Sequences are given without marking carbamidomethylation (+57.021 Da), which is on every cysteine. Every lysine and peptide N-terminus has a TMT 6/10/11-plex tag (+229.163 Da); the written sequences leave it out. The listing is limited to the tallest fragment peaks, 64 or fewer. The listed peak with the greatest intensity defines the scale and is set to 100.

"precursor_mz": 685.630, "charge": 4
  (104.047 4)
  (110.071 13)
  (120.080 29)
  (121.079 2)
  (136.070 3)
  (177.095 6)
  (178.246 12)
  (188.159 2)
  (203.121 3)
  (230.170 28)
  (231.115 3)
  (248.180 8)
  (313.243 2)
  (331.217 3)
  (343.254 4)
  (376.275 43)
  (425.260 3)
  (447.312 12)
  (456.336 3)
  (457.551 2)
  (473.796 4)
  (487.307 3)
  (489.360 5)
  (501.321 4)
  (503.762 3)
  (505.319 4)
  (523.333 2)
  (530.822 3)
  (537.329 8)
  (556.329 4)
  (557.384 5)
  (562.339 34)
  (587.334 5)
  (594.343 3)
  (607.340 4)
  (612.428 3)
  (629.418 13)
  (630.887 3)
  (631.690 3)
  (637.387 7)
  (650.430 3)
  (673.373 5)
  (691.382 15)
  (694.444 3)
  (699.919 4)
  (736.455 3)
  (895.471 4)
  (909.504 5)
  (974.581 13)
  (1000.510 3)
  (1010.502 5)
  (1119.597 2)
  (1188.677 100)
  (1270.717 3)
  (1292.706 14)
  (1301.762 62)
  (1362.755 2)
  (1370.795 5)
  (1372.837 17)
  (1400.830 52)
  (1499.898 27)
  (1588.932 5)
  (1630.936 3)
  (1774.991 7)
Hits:
1. KYSHVDLVVMVDGFEGEK 99%
Modified residues: only the fixed ones
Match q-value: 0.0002
Protein: Serine--tRNA ligase, cytoplasmic (SARS1, P49591)
Protein's organism: Homo sapiens
Precursor neutral mass: 2738.491 Da
Fragment annotation:
110.071  imm H
120.080  imm F
203.121  VM-CO internal
230.170  intact tag
231.115  VM internal
376.275  y1
487.307  y2-H2O
505.319  y2
537.329  b5++
562.339  y3
673.373  y4-H2O
691.382  y4
895.471  y6
974.581  b4
1010.502  y7
1188.677  b6
1301.762  b7
1372.837  a8
1400.830  b8
1499.898  b9
1630.936  b10

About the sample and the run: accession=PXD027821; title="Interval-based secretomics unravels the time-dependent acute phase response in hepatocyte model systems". The material is from Homo sapiens. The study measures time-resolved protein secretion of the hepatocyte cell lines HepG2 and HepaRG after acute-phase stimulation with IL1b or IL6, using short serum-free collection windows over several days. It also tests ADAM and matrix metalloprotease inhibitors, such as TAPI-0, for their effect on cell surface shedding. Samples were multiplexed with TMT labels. Conditions of this sample: material: secretome (cell culture supernatant). Proteolysis was carried out with trypsin. Measurements were performed with Q Exactive as the instrument.